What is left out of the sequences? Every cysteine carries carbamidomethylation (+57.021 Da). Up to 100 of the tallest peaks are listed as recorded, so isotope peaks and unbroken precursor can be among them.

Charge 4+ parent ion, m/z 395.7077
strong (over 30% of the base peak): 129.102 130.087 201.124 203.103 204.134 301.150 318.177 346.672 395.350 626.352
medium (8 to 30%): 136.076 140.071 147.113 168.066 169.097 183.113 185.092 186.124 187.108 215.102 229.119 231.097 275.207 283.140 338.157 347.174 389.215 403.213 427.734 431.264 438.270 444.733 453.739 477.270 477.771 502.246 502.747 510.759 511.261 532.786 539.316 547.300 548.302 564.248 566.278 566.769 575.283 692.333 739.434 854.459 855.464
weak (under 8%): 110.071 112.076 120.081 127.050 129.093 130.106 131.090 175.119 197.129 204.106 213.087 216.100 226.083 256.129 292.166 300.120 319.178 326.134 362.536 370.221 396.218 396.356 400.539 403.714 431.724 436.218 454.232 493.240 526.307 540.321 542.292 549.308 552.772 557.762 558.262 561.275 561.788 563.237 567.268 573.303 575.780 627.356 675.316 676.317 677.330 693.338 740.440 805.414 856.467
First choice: KYREDITNELNGK (prob. 99%)
Modifications: none; Elemental formula: C67H110N20O24; Bond coverage: 9 of 12; Protein match: 14-3-3 domain-containing protein (NEMVEDRAFT_v1g165473, A7S252); Residues: 87-99
Peaks accounted for: 129.102 -> y1-H2O, 130.087 -> y1-NH3, 130.106 -> y1-H2O 13C, 131.090 -> y1-NH3 13C, 136.076 -> immonium Y, 147.113 -> y1, 186.124 -> y2-H2O, 187.108 -> y2-NH3, 204.134 -> y2, 292.166 -> b2, 301.150 -> y3-NH3, 318.177 -> y3, 319.178 -> y3 13C, 338.157 -> b5-NH3++, 346.672 -> b5++, 347.174 -> b5++ 13C, 403.213 -> b6++, 403.714 -> b6++ 13C, 431.264 -> y4, 444.733 -> b7-H2O++, 453.739 -> b7++, 502.246 -> b8-NH3++, 502.747 -> b8-NH3++ 13C, 510.759 -> b8++, 511.261 -> b8++ 13C, 542.292 -> y5-H2O, 558.262 -> y10-NH3++, 566.278 -> b9-H2O++, 575.283 -> b9++, 575.780 -> b9++ 13C, 675.316 -> b5-NH3, 692.333 -> b5, 693.338 -> b5 13C, 805.414 -> b6

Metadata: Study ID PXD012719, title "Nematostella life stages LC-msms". Material from Nematostella vectensis was analysed. Protease for the digest: trypsin. How were the spectra acquired? On Q Exactive, using HCD.